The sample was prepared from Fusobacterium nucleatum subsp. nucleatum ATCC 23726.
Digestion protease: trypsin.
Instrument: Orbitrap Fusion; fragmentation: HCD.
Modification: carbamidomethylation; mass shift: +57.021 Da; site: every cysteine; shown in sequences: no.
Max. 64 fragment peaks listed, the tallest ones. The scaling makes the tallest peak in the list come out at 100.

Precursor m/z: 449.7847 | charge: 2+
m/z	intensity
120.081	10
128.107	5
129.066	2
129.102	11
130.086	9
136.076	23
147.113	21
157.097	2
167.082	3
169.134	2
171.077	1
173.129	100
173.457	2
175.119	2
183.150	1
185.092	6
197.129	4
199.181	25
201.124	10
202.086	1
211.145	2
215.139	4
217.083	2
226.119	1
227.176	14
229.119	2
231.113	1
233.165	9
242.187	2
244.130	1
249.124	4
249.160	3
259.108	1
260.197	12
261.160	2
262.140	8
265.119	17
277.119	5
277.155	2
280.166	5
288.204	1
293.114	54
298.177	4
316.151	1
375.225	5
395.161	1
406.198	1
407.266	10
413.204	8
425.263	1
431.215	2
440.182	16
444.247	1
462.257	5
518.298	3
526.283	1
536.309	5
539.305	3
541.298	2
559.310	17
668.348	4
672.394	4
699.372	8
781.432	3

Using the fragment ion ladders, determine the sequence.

For the precursor at m/z 449.7847 in charge state 2+, the neutral mass is 897.555 Da.

Start at 19.018 (water plus a proton) and follow the y series from the C-terminus:
y1 147.113: +128.095 = K
y2 262.140: +115.027 = D
y3 375.225: +113.085 = L/I
y4 462.257: +87.032 = S
y5 559.310: +97.053 = P
y6 672.394: +113.084 = L/I
Last y ion to whole peptide (MH+): 226.17 = tentatively L/I + L/I

What the steps support is [gap 226.17]LPSLDK; they leave the rest open. Each L may be isoleucine.

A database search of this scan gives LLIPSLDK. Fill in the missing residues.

LL weighs 226.168, for the gap of 226.17.
Total: 897.554 Da calculated, 897.555 Da from the precursor.

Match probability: 99%
Peak labels: 147.113 y1+ | 262.140 y2+ | 375.225 y3+ | 462.257 y4+ | 559.310 y5+ | 672.394 y6+ | 227.176 b2+ | 129.102 y1-H2O+ | 130.086 y1-NH3+ | 244.130 y2-H2O+ | 444.247 y4-H2O+ | 541.298 y5-H2O+ | 199.181 a2+ | 280.166 int. IPS-H2O | 298.177 int. IPS | 316.151 int. SLD | 413.204 int. PSLD